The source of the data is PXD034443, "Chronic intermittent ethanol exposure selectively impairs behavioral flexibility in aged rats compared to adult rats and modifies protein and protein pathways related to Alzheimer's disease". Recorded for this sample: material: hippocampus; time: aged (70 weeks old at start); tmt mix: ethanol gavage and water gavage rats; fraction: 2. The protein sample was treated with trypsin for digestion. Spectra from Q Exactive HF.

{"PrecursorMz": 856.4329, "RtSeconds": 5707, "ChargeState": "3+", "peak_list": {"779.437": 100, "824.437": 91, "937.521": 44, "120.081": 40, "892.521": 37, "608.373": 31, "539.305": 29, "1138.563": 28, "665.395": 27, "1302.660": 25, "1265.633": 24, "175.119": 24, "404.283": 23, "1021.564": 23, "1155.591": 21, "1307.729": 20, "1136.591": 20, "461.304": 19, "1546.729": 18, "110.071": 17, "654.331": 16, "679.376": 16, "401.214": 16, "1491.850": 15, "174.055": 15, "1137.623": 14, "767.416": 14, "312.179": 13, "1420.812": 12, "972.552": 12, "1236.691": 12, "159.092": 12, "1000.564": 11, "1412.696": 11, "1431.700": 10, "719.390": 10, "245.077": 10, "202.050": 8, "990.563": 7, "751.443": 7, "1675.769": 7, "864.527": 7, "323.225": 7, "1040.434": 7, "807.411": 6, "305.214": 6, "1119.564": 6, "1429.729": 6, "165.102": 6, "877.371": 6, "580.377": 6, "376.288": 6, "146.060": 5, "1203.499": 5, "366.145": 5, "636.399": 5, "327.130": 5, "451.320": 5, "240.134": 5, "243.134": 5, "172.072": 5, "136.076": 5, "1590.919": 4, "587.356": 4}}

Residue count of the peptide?
Number of residues: 19.

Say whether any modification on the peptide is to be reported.
Yes. To report: a TMTpro tag on the N-terminus and dioxidation on W11.

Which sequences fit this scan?
[TMTpro]-VGFGNLEDEFW[Dioxidation]LGLDNIHR
Reliability: 90%
Close rivals: -

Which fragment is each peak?
b(5) (779.437), y(7) (824.437), y(8) (937.521), immonium F (120.081), b(6) (892.521), b(3) (608.373), y(4) (539.305), y(9)-NH3 (1138.563), b(4) (665.395), y(10) (1302.660), b(9) (1265.633), y(1) (175.119), b(1) (404.283), b(7) (1021.564), y(9) (1155.591), b(8) (1136.591), b(2) (461.304), y(12) (1546.729), immonium H (110.071), y(5) (654.331), y(6) (767.416), y(2) (312.179), immonium W (159.092), b(10) (1412.696), y(11) (1431.700), int ED (245.077), a(5) (751.443), y(13) (1675.769), a(6) (864.527), y(7)-NH3 (807.411), intact tag (305.214), b(8)-NH3 (1119.564), a(3) (580.377), a(1) (376.288), int FW[Dioxidation] (366.145), int LE (243.134), int GN (172.072)

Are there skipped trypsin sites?
None.